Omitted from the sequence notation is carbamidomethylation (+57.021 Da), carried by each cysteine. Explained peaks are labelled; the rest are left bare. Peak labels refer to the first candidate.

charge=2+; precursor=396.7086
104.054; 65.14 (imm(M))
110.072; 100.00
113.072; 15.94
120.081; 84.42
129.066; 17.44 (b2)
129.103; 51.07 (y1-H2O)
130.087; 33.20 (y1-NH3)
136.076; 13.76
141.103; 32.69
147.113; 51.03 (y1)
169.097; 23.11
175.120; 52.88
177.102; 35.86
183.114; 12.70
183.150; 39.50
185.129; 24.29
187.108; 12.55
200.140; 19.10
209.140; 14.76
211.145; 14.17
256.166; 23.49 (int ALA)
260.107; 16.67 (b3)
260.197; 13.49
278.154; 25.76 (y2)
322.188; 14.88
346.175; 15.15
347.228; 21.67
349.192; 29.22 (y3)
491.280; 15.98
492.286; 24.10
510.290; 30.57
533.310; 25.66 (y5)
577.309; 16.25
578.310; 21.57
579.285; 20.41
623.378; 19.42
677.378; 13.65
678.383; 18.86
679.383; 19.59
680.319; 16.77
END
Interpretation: AGMALAMK
Conf.: confident
PTMs: none
Elemental formula: C33H61N9O9S2
Mass error: -0.9 ppm
Observed mass: 791.403 Da
Stretches of unproven order: A1-G2, A4-L5

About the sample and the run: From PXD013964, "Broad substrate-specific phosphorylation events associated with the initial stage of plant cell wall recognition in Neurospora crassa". Organism of origin: Neurospora crassa. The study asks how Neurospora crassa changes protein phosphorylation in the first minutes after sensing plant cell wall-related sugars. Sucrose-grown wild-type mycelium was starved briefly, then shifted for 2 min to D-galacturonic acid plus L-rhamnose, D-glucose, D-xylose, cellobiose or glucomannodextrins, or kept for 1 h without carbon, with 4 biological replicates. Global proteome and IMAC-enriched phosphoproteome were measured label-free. Experimental condition: strain: FGSC 2489; genotype: wild type; medium: Vogel's salts, pre-grown on 2% sucrose; treatment: D-xylose; dose: 2 mM; time: 2 minute. The proteins were cleaved with trypsin. Source instrument: Q Exactive.